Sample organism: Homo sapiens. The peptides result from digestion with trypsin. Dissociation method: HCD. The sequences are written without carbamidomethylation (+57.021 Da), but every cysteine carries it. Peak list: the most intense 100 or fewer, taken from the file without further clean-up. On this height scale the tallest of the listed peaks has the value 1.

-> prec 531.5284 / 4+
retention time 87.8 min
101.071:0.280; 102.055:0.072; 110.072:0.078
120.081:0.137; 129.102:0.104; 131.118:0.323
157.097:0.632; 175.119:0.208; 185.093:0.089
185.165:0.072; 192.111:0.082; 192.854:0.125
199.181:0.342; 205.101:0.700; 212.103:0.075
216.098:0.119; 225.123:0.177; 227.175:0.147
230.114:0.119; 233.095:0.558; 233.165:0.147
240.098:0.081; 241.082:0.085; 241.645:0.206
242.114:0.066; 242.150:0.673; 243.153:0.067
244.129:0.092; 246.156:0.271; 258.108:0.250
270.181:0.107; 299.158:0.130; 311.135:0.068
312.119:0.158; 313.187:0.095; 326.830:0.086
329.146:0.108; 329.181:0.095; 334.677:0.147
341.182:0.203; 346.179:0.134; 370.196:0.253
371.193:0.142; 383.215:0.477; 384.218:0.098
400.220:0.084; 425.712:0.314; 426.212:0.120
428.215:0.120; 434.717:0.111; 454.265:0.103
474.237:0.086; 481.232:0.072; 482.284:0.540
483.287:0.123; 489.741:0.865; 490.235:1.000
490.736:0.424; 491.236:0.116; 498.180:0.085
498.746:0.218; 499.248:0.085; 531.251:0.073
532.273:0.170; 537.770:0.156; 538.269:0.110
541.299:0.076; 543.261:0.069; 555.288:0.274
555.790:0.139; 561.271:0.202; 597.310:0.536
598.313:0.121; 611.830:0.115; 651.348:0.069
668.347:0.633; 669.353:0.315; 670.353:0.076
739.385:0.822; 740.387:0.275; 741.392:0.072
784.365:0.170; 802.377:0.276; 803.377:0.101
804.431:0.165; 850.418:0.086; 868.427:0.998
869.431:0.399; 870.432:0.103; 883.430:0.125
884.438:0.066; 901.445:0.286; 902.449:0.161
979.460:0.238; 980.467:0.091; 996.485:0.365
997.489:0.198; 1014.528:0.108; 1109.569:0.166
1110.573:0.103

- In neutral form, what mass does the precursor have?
  Multiplying (m/z − 1.00728) by 4 gives a neutral mass of 2122.084 Da.

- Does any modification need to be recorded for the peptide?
  Modifications to report: none.

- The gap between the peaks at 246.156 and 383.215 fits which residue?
  Here the gap is 137.059, a match for histidine (H) with its residue mass of 137.059.

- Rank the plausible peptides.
  TMIQSPSGVILQEAADVHAR (almost certain, 99%)

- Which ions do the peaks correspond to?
  101.071 imm(Q)
102.055 imm(E)
110.072 imm(H)
129.102 internal-GV-CO
157.097 internal-GV
175.119 y1
185.093 internal-SP
192.111 y3^2
199.181 internal-IL-CO
205.101 a2
216.098 internal-QS
227.175 internal-IL
230.114 internal-QE-CO
233.095 b2
240.098 internal-QE-H2O
241.645 y4^2
242.114 internal-PSG
242.150 internal-IQ
243.153 internal-IQ iso1
244.129 internal-SGV
246.156 y2
258.108 internal-QE
270.181 internal-GVI
299.158 y5^2
311.135 internal-QEA-H2O
329.146 internal-QEA
329.181 internal-IQS
334.677 y6^2
341.182 internal-PSGV
346.179 b3
370.196 y7^2
371.193 internal-LQE
383.215 y3
384.218 y3 iso1
425.712 y8-H2O^2
426.212 y8-H2O^2 iso1
434.717 y8^2
454.265 internal-PSGVI
474.237 b4
482.284 y4
483.287 y4 iso1
489.741 y9-H2O^2
490.235 y9-NH3^2
490.736 y9-NH3^2 iso1
491.236 y9-NH3^2 iso2
498.746 y9^2
499.248 y9^2 iso1
543.261 b5-H2O
555.288 y10^2
555.790 y10^2 iso1
561.271 b5
597.310 y5
598.313 y5 iso1
611.830 y11^2
668.347 y6
669.353 y6 iso1
670.353 y6 iso2
739.385 y7
740.387 y7 iso1
741.392 y7 iso2
784.365 b8-H2O
802.377 b8
803.377 b8 iso1
850.418 y8-H2O
868.427 y8
869.431 y8 iso1
870.432 y8 iso2
883.430 b9-H2O
884.438 b9-H2O iso1
901.445 b9
902.449 b9 iso1
979.460 y9-NH3
980.467 y9-NH3 iso1
996.485 y9
997.489 y9 iso1
1014.528 b10
1109.569 y10
1110.573 y10 iso1

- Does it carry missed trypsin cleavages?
  No, none.

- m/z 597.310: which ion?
  m/z 597.310 represents y5, namely the last 5 residues (DVHAR), charge 1+.

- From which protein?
  Desmoplakin (DSP, P15924), residues 983 to 1002.

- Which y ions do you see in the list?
  y1, y2, y3, y4, y5, y6, y7, y8, y9, y10 and y11.